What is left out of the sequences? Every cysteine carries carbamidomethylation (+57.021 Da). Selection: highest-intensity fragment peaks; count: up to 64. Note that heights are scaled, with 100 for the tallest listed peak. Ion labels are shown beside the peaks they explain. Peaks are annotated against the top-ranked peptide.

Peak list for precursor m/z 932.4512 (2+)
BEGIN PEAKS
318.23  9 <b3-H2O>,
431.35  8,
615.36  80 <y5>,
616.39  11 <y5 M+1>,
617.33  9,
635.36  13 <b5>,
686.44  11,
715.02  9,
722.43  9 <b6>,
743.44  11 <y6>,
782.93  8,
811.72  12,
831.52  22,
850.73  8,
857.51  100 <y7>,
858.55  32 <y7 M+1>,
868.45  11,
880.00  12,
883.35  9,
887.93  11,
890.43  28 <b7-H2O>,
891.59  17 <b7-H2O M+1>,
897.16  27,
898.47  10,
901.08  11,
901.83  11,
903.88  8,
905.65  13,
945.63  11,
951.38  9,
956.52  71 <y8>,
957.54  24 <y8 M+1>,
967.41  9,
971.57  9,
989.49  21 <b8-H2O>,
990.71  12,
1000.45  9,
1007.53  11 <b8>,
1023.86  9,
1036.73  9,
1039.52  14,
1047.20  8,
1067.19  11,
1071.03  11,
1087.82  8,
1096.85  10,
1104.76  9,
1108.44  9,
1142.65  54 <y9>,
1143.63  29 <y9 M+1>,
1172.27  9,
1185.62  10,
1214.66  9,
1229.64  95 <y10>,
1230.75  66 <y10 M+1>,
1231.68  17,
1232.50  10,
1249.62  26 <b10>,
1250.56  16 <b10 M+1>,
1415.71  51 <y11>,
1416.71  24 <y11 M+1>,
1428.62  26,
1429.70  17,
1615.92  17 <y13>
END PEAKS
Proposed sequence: TM[+15.9949]SLWSWVNQPEELK [almost certain]
Chemical formula: C84H126N20O26S
Calculated mass: 1862.8873 Da
Error: +0.3 ppm
Share of listed intensity explained: 64%
Bond coverage: 8 of 14
Precursor neutral mass: 1862.888 Da
Residues whose order the peaks leave open: T1-M2, S3-L4, P11-K15

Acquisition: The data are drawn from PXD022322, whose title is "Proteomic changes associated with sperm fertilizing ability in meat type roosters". The sample was sourced from Gallus gallus. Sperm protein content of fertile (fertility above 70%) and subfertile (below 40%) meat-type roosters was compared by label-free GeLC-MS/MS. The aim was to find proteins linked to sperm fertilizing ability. The sample: material: spermatozoa. Proteolysis was carried out with trypsin. Spectrometer: LTQ Orbitrap Velos. The fragment scans are low resolution (about ±0.5 m/z).